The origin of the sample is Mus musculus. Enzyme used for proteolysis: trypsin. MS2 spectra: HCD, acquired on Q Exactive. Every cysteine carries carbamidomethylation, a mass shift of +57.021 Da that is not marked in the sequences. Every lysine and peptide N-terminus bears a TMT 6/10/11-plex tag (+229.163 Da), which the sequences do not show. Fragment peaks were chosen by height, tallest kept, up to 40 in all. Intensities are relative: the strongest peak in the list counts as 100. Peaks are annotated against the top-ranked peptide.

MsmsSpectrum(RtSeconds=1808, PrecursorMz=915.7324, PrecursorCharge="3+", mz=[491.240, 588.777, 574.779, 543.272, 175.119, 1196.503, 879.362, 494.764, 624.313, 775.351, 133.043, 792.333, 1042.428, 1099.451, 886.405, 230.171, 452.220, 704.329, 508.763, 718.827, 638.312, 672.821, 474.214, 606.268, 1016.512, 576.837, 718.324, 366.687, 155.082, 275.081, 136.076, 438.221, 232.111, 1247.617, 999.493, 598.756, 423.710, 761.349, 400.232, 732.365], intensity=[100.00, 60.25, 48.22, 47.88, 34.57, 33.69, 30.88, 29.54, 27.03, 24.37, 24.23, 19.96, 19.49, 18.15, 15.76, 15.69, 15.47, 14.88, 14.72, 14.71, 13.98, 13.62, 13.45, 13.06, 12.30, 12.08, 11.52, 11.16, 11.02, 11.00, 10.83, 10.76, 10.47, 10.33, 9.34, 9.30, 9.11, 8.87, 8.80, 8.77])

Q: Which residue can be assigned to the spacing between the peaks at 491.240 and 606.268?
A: It works out to 115.028, which fits aspartate (D) (residue mass 115.027).

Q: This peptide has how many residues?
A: 22 residues long.

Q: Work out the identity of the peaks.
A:
* 175.119 = y1+
* 491.240 = y4+
* 606.268 = y5+
* 792.333 = y7+
* 879.362 = y8+
* 1042.428 = y9+
* 1099.451 = y10+
* 1196.503 = y11+
* 598.756 = y11++
* 732.365 = b4+
* 366.687 = b4++
* 423.710 = b5++
* 452.220 = b6++
* 1016.512 = b7+
* 508.763 = b7++
* 588.777 = b8++
* 638.312 = b9++
* 718.324 = b10++
* 775.351 = b11++
* 474.214 = y4-NH3+
* 886.405 = b6-NH3+
* 999.493 = b7-NH3+
* 155.082 = int. PG
* 275.081 = int. CN
* 133.043 = imm C(cam)
* 136.076 = imm Y
* 230.171 = tag ion
* 718.827 = b10++ isotope

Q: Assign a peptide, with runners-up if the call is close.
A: GRCENGLCVCNPGYSGEDCGVR (almost certain)

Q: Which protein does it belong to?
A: Tenascin XB (Tnxb, A0A5F8MPH8), residues 275 to 296 (shared; other genes: 1).

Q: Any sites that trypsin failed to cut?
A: The missed-cleavage count is 1, with no cut after R2.

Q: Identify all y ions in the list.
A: y1, y4, y5, y7, y8, y9, y10 and y11.

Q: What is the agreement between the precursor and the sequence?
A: theoretical_mz=915.7315; error=+1.0 ppm.